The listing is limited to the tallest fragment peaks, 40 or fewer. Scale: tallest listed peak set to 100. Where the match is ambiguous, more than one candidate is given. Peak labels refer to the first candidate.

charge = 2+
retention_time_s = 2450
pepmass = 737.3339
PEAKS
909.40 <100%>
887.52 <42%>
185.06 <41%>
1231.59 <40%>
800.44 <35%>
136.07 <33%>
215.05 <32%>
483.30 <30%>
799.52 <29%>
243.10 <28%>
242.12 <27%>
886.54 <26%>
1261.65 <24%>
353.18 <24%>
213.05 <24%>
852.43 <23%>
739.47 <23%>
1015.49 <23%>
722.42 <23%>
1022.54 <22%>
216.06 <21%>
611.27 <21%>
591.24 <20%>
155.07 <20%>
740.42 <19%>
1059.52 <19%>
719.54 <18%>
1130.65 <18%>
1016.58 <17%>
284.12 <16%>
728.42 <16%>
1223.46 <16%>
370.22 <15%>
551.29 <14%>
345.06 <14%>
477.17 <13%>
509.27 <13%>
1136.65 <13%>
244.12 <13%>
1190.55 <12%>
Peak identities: y1+ = 185.06, y3+ = 477.17, y4+ = 591.24, y6+ = 852.43, y7+ = 909.40, y8+ = 1022.54, y9+ = 1136.65, y10+ = 1223.46, precursor-H2O++ = 728.42
Candidate: YSSNLGNFNYER(+10)
Certainty: 0.99
Mods: a heavy SILAC label on R12
Elemental formula: C58[13C]6H90N14[15N]4O22
Theoretical neutral mass: 1472.6560 Da
Matched intensity: 27%
Bond coverage: 8 of 11
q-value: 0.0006
Precursor neutral mass: 1472.653 Da
Order taken from the database: Y1-S2, N7-F8, Y10-E11

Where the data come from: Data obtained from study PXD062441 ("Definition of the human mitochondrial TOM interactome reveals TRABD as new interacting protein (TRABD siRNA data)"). The origin of the sample is Homo sapiens. SILAC-labelled HEK293 Flp-In T-REx cells, siRNA knockdown for 72 h, equal lysate amounts mixed, urea lysis, reduction/alkylation, tryptic in-solution digestion; Vanquish Neo UHPLC coupled to Orbitrap Ascend Tribrid. Protein cleavage by trypsin. The instrument in this experiment was Orbitrap Ascend; ions were fragmented by HCD. The fragment scans are low resolution (about ±0.5 m/z).